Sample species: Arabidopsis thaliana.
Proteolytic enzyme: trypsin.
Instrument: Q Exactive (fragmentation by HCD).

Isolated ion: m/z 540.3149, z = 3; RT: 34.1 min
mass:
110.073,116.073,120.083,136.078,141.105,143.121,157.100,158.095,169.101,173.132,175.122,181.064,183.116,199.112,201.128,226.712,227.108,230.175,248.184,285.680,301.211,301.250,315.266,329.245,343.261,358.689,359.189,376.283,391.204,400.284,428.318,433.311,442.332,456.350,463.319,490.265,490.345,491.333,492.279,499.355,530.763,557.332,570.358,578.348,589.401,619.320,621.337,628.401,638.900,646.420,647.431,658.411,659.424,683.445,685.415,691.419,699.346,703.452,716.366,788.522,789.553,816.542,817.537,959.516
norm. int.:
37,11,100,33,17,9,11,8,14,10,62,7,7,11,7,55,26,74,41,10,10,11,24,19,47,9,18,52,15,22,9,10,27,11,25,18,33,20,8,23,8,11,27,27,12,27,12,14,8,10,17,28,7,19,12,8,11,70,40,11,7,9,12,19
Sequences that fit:
#1 [TMT6plex]-IFVGGLSPEVTDR (prob. 99%)
Mods: a TMT 6/10/11-plex tag on the N-terminus; Precursor mass error: +18.5 ppm; Matched intensity: 43%; Measured neutral mass: 1617.923 Da; Order not fixed by the main ion series: T11-D12
Identified fragments:
y1 175.122
y3 391.204
y4 490.265
y5 619.320
y6 716.366
y6(2+) 358.689
b1 343.261
b2 490.345
b3 589.401
b4 646.420
b5 703.452
b6 816.542
y1-NH3 158.095
y6-NH3 699.346
b4-H2O 628.401
b5-H2O 685.415
a1 315.266
F immonium 120.083
tag ion 230.175